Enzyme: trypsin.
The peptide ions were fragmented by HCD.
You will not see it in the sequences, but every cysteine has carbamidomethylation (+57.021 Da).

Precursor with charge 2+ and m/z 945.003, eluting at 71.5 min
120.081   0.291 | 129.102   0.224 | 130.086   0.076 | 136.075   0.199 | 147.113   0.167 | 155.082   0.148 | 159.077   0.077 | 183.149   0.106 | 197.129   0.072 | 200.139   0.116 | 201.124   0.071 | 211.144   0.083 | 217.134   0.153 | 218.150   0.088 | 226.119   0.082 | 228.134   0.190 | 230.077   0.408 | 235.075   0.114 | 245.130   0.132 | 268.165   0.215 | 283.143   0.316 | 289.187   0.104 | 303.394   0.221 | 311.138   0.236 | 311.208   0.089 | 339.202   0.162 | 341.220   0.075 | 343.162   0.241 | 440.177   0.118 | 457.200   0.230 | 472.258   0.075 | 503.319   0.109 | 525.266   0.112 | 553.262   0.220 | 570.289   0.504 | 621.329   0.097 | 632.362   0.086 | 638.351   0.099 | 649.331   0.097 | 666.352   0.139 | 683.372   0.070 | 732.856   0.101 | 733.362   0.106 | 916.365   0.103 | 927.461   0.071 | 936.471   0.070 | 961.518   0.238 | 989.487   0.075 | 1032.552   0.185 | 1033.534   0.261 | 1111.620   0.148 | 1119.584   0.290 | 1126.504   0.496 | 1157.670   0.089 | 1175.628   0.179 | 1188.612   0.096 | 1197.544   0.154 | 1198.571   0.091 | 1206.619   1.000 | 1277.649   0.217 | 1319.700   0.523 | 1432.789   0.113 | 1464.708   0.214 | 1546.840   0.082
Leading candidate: DNLNLISSASEIETLAAK (near certain, 99%)
Modifications: none; Formula: C80H137N21O31; Monoisotopic mass: 1887.9789 Da; Explained intensity: 53%; Cleavages seen: 13 of 17; Precursor neutral mass: 1887.991 Da; Order not fixed by the main ion series: D1-N2, S10-I12, T14-L15
Annotated peaks:
y1-H2O 129.102
y1-NH3 130.086
y1 147.113
internal SA 159.077
y2-H2O 200.139
y2-NH3 201.124
y2 218.150
internal NL 228.134
b2 230.077
y3 289.187
internal LNL 341.220
b3 343.162
b4-NH3 440.177
b4 457.200
y9-H2O 2+ 472.258
y5 503.319
b5-NH3 553.262
b5 570.289
y6 632.362
b6-NH3 666.352
b6 683.372
precursor-NH3 2+ 936.471
y9 961.518
y10 1032.552
y11 1119.584
y12-H2O 1188.612
y12 1206.619
y13 1319.700
y14 1432.789
y15 1546.840